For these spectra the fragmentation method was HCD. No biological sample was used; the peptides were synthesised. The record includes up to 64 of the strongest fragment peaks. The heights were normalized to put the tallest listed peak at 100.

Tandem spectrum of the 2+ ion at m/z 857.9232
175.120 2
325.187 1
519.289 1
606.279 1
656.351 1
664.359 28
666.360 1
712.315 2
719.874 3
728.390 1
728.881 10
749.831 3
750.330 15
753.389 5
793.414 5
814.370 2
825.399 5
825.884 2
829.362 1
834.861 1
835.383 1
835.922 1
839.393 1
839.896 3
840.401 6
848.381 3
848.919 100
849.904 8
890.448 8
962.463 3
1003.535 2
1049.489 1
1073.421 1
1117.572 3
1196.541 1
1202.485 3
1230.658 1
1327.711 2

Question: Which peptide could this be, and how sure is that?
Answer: EEEPLNIHSFSKER
ID confidence: near certain

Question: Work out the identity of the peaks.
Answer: 175.120 (y1); 325.187 (internal PLN); 519.289 (y4); 664.359 (y11^2); 666.360 (y5); 712.315 (b6); 719.874 (y12-18^2); 728.881 (y12^2); 753.389 (y6); 825.399 (b7); 848.919 (parent-18^2); 890.448 (y7); 962.463 (b8); 1003.535 (y8); 1049.489 (b9); 1117.572 (y9); 1230.658 (y10); 1327.711 (y11)

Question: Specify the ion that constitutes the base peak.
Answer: The ion observed at m/z 848.919 is parent-18^2. It represents the whole peptide after loss of water.

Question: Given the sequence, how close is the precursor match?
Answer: We calculate m/z 857.9234, so the error is -0.2 ppm.